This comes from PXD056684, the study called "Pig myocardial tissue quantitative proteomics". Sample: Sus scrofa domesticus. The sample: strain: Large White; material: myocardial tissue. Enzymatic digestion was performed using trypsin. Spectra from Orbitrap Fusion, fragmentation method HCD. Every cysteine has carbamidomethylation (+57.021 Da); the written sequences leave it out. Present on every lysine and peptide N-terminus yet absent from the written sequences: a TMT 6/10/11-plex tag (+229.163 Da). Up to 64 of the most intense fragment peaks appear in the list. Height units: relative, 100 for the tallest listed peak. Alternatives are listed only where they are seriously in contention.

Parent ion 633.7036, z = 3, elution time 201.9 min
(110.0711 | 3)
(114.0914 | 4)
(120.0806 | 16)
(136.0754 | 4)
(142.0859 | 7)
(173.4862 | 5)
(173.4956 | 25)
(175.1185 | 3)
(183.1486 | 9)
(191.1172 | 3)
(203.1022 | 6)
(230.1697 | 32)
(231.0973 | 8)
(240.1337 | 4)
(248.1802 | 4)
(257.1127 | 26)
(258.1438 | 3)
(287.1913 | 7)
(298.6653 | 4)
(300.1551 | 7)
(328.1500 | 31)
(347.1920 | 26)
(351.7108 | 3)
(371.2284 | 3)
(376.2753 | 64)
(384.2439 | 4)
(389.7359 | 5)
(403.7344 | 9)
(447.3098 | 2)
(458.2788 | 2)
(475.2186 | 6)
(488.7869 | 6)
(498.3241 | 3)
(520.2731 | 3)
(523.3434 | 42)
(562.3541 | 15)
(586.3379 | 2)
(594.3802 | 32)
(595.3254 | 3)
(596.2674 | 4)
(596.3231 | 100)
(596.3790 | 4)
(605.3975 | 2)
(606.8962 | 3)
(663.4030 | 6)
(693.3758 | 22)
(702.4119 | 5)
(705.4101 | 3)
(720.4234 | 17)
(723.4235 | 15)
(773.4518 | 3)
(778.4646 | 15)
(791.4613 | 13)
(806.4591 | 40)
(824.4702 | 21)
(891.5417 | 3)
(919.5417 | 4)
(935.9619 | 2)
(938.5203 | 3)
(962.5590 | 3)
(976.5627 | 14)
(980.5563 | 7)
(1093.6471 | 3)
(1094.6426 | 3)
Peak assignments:
ion	m/z
y1	376.2753
y2	523.3434
y3	594.3802
y4	723.4235
y5	824.4702
y7	980.5563
y8	1093.6471
b1	287.1913
b2	384.2439
b4	596.3231
b5	693.3758
b6	806.4591
b7	919.5417
b8	976.5627
y4-H2O	705.4101
y5-H2O^2	403.7344
a6	778.4646
internal TE-CO	203.1022
internal TE	231.0973
internal GVT-H2O	240.1337
internal GVT	258.1438
internal LGVT	371.2284
internal PPDPI	520.2731
F immonium	120.0806
cleaved tag	230.1697
y8 M+1	1094.6426
Ranking:
- GPPDPILGVTEAFK (0.99)
Mods: only the fixed ones; Elemental formula: C83[13C]8H145N17[15N]2O24; Precursor error: -1.5 ppm; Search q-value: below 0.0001; Neutral mass: 1898.089 Da; Order not shown by the fragments: P3-D4